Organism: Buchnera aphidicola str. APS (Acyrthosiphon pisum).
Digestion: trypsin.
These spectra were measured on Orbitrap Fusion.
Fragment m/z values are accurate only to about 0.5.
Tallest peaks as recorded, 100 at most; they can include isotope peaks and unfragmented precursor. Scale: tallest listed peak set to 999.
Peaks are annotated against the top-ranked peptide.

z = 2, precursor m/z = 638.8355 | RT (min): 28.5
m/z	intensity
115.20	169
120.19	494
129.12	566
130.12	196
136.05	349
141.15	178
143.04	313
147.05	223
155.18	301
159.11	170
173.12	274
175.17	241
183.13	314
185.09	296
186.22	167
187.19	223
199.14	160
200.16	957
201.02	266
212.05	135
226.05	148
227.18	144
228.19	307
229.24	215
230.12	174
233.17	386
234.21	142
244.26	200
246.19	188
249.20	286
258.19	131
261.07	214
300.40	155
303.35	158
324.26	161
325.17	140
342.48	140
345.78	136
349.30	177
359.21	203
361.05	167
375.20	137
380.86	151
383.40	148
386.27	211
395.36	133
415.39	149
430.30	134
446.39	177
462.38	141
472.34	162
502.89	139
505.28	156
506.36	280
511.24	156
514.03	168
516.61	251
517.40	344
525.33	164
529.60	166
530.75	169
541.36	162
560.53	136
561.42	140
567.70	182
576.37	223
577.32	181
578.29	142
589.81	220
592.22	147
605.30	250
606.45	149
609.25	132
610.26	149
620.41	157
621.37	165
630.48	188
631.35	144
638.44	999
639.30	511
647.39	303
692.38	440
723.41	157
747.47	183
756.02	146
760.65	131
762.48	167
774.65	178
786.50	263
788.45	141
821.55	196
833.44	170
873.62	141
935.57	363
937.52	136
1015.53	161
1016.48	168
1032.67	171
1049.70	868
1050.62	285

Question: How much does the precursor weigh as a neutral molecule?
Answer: The calculation (m/z − 1.00728) × 2 returns 1275.656 Da.

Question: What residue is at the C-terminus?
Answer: The residue is arginine (R).

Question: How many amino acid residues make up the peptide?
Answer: 11 residues.

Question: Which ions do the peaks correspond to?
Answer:
* 175.17 = y1 +R
* 246.19 = y2 +A
* 359.21 = y3 +I
* 506.36 = y4 +F
* 605.30 = y5 +V
* 692.38 = y6 +S
* 821.55 = y7 +E
* 935.57 = y8 +N
* 1049.70 = y9 +N
* 228.19 = b2 +NI
* 324.26 = b3-18
* 200.16 = a2
* 120.19 = imm(F)
* 1050.62 = y9 M+1

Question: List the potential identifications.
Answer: NINNESVFIAR, 0.99